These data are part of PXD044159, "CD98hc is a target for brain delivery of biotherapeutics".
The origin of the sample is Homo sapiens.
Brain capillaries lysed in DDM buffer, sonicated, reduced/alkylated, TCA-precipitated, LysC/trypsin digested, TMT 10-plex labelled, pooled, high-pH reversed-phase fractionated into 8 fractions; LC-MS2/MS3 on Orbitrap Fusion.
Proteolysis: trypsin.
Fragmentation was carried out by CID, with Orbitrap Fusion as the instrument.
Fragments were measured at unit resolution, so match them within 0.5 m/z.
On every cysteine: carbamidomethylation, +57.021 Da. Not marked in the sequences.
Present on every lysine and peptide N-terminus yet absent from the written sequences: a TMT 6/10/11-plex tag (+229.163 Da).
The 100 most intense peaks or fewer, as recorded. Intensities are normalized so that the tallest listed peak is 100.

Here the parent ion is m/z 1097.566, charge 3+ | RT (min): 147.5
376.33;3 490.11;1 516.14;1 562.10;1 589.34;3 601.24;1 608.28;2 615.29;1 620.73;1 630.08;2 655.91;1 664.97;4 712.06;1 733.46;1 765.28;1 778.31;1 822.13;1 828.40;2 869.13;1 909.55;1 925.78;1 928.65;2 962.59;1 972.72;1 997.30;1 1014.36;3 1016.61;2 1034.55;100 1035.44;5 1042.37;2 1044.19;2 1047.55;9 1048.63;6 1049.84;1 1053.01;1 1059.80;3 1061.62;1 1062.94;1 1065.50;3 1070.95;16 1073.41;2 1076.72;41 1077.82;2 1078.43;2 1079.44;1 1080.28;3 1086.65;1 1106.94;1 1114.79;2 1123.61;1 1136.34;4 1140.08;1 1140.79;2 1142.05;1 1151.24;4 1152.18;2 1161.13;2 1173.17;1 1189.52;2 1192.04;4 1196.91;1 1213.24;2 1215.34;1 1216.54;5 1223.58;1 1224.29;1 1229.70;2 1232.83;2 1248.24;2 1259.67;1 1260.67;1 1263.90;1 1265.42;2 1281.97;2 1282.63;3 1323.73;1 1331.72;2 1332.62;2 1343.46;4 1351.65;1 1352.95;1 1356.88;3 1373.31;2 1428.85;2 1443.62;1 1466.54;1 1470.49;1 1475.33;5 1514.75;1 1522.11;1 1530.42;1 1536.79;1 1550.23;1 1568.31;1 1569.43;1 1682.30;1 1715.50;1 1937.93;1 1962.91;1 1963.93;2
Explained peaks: 664.97 y11^2; 589.34 b3 +IFV; 1047.55 b8; 1356.88 b11 +PIV; 1281.97 b21^2; 1229.70 a10; 1048.63 b8+i
Leading candidate: IFVGSSQVPIVFENTDLHSYVVM(+15.99)NHGR
Estimated confidence: highly likely, 90%
Modifications: oxidation on M23; Monoisotopic mass: 3289.6757 Da; Backbone bonds with an ion: 5 of 26; Protein's organism: Homo sapiens; Order not fixed by the main ion series: I1-V3, G4-V8, P9-V11, F12-D16, L17-V21, V22-R27